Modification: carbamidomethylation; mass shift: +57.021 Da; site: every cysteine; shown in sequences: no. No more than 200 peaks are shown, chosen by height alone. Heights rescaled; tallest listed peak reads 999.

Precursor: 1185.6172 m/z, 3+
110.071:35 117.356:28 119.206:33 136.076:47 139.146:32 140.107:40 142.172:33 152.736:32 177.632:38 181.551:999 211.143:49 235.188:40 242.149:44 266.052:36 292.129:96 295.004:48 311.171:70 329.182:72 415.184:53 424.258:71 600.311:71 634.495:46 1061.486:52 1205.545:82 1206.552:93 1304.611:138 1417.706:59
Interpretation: IQSIPLVIGQFLEAVDQNTAIVGSTTGSN(+0.98)YYVR
Assignment confidence: low
Precursor neutral mass: 3553.830 Da
Annotated peaks: 600.31 y4, 1061.49 y9, 1205.55 y11, 1304.61 y12, 1417.71 y13, 242.15 b2, 329.18 b3, 311.17 b3-18, 424.26 b4-18, 415.18 EAVD internal, 136.08 Y immonium, 1206.55 y11 isotope

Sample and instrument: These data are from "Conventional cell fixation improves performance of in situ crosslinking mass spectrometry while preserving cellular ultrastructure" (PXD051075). The study covers Escherichia coli and Homo sapiens. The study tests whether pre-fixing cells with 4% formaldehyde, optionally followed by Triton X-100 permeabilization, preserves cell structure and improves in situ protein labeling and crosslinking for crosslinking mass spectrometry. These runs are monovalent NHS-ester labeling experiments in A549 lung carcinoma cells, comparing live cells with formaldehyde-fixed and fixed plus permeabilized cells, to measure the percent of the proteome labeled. The sample: strain: A549; material: cells; treatment: no fixation; dose: 1 mM labeling reagent; time: 30 min labeling; medium: Ham's F-12K with 10% FBS. The digesting enzyme was trypsin. Recorded with HCD fragmentation (instrument: Orbitrap Eclipse).